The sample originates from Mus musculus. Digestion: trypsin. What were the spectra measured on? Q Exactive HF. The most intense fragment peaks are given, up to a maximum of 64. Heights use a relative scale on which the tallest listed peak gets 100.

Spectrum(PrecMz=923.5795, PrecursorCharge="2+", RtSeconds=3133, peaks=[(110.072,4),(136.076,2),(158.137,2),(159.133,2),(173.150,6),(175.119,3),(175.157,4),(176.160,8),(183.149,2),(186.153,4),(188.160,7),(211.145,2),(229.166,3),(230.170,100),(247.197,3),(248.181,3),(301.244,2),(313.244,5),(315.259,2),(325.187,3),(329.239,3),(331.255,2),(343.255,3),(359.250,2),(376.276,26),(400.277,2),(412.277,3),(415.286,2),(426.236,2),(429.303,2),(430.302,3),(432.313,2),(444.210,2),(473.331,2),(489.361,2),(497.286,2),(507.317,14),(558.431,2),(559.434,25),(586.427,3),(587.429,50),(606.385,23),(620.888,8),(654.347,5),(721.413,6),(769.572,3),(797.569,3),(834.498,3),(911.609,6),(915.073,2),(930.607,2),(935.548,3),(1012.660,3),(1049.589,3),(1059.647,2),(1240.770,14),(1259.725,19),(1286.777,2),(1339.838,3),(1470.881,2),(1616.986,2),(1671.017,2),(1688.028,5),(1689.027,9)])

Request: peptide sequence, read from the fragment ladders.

The uncharged mass of the precursor at m/z 923.5795 (2+) is 1845.144 Da.

The y ladder begins at 19.018 (water plus a proton) and is read from the C-terminus:
y1 376.276: +357.258 = K(+229.16)
y2 507.317: +131.041 = M
y3 606.385: +99.068 = V
y4 721.413: +115.028 = D
y5 834.498: +113.085 = L/I
y6 935.548: +101.050 = T
y7 1049.589: +114.041 = N
y9 1259.725: +210.136 = a gap, perhaps L/I + P
From the last y ion to the intact peptide (MH+): 586.43 = K(+229.16) with the terminal +229.16

b ladder (N-terminus first), start = proton (1.007):
b1 587.429: +586.422 = K(+229.16) with the terminal +229.16
b3 797.569: +210.140 = a gap, perhaps L/I + P
b4 911.609: +114.040 = N
b5 1012.660: +101.051 = T
b7 1240.770: +228.110 = a gap, perhaps D + L/I, or E + V, or M + P
b8 1339.838: +99.068 = V
b9 1470.881: +131.043 = M
From the final b ion to the whole peptide (MH+ minus water): 357.26 = K(+229.16)

Putting the steps together: (+229.16)-K(+229.16)[210.140 Da]NTLDVMK(+229.16). This is not a full sequence. Each L may be isoleucine.

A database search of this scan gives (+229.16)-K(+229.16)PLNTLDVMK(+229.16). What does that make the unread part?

Gap 210.140 -> PL (210.137)
The peptide's calculated mass is 1845.137 Da.

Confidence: 99%
Ions assigned:
* 230.170 = whole tag
* 587.429 = b1
* 376.276 = y1
* 559.434 = a1
* 606.385 = y3
* 1259.725 = y9
* 507.317 = y2
* 1240.770 = b7
* 620.888 = b7++
* 721.413 = y4
* 911.609 = b4
* 654.347 = int PLNTLD
* 834.498 = y5
* 935.548 = y6
* 1339.838 = b8
* 797.569 = b3
* 325.187 = int PLN
* 1049.589 = y7
* 769.572 = a3
* 1012.660 = b5
* 426.236 = int PLNT
* 1470.881 = b9
* 359.250 = y1-NH3
* 211.145 = int PL
* 183.149 = int PL-CO
* 444.210 = int NTLD